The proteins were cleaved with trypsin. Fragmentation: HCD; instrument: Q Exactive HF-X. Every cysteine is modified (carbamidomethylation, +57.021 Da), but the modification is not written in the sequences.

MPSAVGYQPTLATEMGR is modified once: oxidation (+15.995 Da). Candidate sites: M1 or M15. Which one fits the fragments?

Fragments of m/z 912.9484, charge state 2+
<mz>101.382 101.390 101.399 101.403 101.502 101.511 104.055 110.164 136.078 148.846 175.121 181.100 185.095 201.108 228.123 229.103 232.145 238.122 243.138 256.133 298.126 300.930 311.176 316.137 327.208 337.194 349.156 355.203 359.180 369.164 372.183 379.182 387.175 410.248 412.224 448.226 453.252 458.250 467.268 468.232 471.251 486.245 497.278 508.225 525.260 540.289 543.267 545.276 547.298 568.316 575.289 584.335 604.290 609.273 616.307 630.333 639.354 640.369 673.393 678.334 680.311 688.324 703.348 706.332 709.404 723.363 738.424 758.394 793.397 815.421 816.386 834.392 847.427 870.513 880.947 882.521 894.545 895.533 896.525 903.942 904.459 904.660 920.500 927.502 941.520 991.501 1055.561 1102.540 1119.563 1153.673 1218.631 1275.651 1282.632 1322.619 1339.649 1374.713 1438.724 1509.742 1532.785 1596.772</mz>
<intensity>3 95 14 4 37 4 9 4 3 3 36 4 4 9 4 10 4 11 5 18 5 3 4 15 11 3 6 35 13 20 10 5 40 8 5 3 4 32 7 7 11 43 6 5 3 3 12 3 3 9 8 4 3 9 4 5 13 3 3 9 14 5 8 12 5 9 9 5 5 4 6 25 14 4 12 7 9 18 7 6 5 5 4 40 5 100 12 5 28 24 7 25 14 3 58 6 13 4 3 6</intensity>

Putting the modification on M15 matches b5 at 486.245, y9 at 991.501 and y12 at 1339.649; putting it on M1 does not. The modification is on M15: MPSAVGYQPTLATEM[Oxidation]GR.

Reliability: confident, 99%
Fragment annotation: immonium M (104.055); immonium Y (136.078); y1 (175.121); int PS (185.095); a2 (201.108); b2 (229.103); y2 (232.145); int PSA-H2O (238.122); int PSA (256.133); b3-H2O (298.126); b3 (316.137); int GYQ (349.156); int PSAV (355.203); a4 (359.180); b4-H2O (369.164); y3 (379.182); b4 (387.175); int PSAVG (412.224); int VGYQ (448.226); a5 (458.250); b5-H2O (468.232); b5 (486.245); y4 (508.225); b6-H2O (525.260); b6 (543.267); y5-CH4SO (545.276); int PSAVGY (575.289); y5 (609.273); a7 (678.334); y6 (680.311); b7-H2O (688.324); b7 (706.332); y7 (793.397); y16-CH4SO++ (815.421); b8-H2O (816.386); b8 (834.392); y16++ (847.427); precursor-CH4SO++ (880.947); precursor-H2O++ (903.942); y9-CH4SO (927.502); y9 (991.501); y10-CH4SO (1055.561); y10-NH3 (1102.540); y10 (1119.563); y11-CH4SO (1218.631); y12-CH4SO (1275.651); y11 (1282.632); y12-NH3 (1322.619); y12 (1339.649); y13-CH4SO (1374.713); y13 (1438.724); y15-CH4SO (1532.785)